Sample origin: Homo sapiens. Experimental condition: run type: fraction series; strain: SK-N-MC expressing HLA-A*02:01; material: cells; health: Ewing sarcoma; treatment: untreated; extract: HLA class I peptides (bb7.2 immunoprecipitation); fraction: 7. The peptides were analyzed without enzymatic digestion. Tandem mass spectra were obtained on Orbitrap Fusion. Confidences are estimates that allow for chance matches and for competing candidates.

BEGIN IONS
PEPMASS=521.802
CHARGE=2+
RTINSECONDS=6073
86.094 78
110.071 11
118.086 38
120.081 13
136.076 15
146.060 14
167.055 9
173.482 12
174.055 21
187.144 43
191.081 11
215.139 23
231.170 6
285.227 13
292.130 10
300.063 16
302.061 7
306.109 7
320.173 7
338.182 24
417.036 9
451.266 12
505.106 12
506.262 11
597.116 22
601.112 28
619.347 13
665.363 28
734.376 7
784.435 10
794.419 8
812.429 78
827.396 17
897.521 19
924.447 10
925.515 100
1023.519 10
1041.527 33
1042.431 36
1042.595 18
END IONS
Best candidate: SLHLVDFLV
P(correct): 0.60
Other possibilities: SLHIVDFLV [0.40]
Fragment matches (first sequence): {"118.086": "y1", "231.170": "y2", "338.182": "b3", "451.266": "b4", "665.363": "b6", "812.429": "b7", "925.515": "b8", "320.173": "b3-H2O", "794.419": "b7-H2O", "784.435": "a7", "897.521": "a8", "1042.595": "precursor", "86.094": "imm. L/I", "110.071": "imm. H", "120.081": "imm. F"}